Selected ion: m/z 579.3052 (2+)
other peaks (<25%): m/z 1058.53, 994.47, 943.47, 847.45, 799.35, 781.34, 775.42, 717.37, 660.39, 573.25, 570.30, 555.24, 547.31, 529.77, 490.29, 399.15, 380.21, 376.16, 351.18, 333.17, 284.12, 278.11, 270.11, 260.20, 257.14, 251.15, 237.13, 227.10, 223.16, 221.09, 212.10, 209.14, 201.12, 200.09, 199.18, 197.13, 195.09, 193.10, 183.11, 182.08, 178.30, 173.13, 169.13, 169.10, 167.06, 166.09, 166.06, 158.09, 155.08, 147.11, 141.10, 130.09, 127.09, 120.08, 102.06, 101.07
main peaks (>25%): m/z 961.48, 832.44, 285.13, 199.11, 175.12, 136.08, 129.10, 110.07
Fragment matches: y8 (832.44), y9 (961.48), y1-18 (129.10), parent-18(2+) (570.30), y6 (660.39), int(PEGD) (399.15), y1 (147.11), y5 (547.31), y2 (260.20), y10(2+) (529.77), y9-18 (943.47), a2 (169.13), b2 (197.13), y1-17 (130.09), y10 (1058.53), immonium E (102.06), int(PEG) (284.12), y4 (490.29), y7 (775.42)
Best match: VPEGDIGTEIK (confidence 0.99)
Monoisotopic mass: 1156.5976 Da; Source protein: Eukaryotic translation initiation factor 5A (O3P69_007045, K9J9V0); Taxon: Scylla paramamosain; Order taken from the database: T8-E9

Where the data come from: The sample was taken from Scylla paramamosain. The proteins were cleaved with trypsin. MS2 spectra: HCD, acquired on Orbitrap Fusion Lumos.